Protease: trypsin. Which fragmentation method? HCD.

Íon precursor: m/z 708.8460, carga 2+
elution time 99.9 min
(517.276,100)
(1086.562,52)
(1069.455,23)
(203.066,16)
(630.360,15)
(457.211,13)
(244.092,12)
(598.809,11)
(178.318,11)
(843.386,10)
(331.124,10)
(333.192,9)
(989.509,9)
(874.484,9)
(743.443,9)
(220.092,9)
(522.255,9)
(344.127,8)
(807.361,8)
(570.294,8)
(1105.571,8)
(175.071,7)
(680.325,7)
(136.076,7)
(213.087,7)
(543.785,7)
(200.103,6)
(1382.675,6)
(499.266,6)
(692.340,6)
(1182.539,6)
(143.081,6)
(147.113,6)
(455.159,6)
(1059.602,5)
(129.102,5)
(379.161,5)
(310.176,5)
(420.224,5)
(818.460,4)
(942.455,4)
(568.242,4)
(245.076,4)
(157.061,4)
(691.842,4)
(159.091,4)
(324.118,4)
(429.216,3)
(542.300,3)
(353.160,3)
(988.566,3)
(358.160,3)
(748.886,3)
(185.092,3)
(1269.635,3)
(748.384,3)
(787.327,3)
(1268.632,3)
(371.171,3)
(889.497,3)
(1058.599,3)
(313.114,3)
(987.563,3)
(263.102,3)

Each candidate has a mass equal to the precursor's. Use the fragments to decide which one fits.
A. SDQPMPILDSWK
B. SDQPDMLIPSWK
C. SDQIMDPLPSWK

The peptide is SDQPDMLIPSWK (B). b and y ions that find a matching peak: 8 for A, 13 for B and 10 for C.

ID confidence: confident, 99%
Interpreted peaks: 129.102 y1-H2O, 147.113 y1, 159.091 immonium W, 175.071 a2, 185.092 int PS, 203.066 b2, 213.087 int PD, 244.092 int DQ, 313.114 b3-H2O, 331.124 b3, 333.192 y2, 344.127 int PDM, 353.160 int PSW-H2O, 371.171 int PSW, 420.224 y3, 457.211 int PDML, 499.266 y4-H2O, 517.276 y4, 543.785 y9^2, 570.294 int PDMLI, 598.809 y10-H2O^2, 630.360 y5, 743.443 y6, 787.327 b7, 874.484 y7, 989.509 y8, 1086.562 y9